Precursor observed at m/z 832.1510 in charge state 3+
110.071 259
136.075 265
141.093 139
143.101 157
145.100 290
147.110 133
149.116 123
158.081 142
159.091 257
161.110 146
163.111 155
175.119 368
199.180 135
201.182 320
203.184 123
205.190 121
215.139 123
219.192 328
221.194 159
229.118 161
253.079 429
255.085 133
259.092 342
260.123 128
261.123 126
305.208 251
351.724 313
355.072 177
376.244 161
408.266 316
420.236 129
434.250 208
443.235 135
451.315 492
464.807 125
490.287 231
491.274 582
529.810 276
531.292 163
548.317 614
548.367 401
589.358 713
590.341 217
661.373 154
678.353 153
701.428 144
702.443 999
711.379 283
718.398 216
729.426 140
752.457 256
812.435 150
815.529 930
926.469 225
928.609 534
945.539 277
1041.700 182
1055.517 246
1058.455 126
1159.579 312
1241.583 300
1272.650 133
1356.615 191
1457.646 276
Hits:
* (+304.21)-DAVAGINLETIDILGFPK(+304.21), high
PTMs: an iTRAQ 8-plex tag on the N-terminus and an iTRAQ 8-plex tag on K18
Calculated mass: 2493.4304 Da
Precursor error: +0.3 ppm
Matched intensity: 16%
Specificity: one end was not made by the enzyme
Identified fragments:
305.208: tag ion
420.236: b1
451.315: y1
491.274: b2
548.367: y2
590.341: b3
661.373: b4
718.398: b5
752.457: y4

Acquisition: The biological source of the sample is Penaeus vannamei. Recorded for this sample: material: hepatopancreas; treatment: white spot syndrome virus infection; time: 12 h post infection. The proteins were cleaved with trypsin. Measurements were performed with Q Exactive HF as the instrument.